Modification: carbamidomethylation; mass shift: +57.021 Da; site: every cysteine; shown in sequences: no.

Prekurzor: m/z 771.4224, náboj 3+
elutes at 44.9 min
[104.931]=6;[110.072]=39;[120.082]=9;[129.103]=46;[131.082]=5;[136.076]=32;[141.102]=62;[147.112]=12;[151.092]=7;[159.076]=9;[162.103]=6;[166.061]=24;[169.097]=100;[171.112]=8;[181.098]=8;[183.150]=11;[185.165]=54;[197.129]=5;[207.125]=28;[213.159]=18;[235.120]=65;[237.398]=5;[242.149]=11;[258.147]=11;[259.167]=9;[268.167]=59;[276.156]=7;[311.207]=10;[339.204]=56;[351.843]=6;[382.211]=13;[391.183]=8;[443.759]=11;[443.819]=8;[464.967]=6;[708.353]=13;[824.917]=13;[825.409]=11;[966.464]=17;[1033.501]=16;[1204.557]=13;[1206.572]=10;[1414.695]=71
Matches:
#1 IVPAVAIPHPLGNPTMNAKDEK 0.90
Formula: C103H170N28O30S
Mass error: +4.1 ppm
Cleavages seen: 8 of 21
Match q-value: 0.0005
Protein match: Glycine reductase complex component B subunit gamma (HMPREF9195_00485, A0AA87TFP9)
Protein positions: 29-50
Observed mass: 2311.245 Da
Fragment annotation:
[104.931]=6 <?>;[110.072]=39 <immonium H>;[120.082]=9 <?>;[129.103]=46 <y1-18>;[131.082]=5 <?>;[136.076]=32 <?>;[141.102]=62 <?>;[147.112]=12 <y1>;[151.092]=7 <?>;[159.076]=9 <?>;[162.103]=6 <?>;[166.061]=24 <?>;[169.097]=100 <?>;[171.112]=8 <?>;[181.098]=8 <?>;[183.150]=11 <?>;[185.165]=54 <a2>;[197.129]=5 <?>;[207.125]=28 <?>;[213.159]=18 <b2>;[235.120]=65 <?>;[237.398]=5 <?>;[242.149]=11 <int(AVA)>;[258.147]=11 <y2-18>;[259.167]=9 <?>;[268.167]=59 <int(VPA)>;[276.156]=7 <y2>;[311.207]=10 <?>;[339.204]=56 <int(PAVA)>;[351.843]=6 <?>;[382.211]=13 <int(PLGN)>;[391.183]=8 <y3>;[443.759]=11 <?>;[443.819]=8 <?>;[464.967]=6 <?>;[708.353]=13 <?>;[824.917]=13 <y15^2>;[825.409]=11 <?>;[966.464]=17 <?>;[1033.501]=16 <y9>;[1204.557]=13 <y11>;[1206.572]=10 <?>;[1414.695]=71 <y13>

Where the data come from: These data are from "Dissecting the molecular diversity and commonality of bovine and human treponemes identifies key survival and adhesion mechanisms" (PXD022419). Experimental condition: material: cell pellet. The proteins were cleaved with trypsin. Instrument | Q Exactive.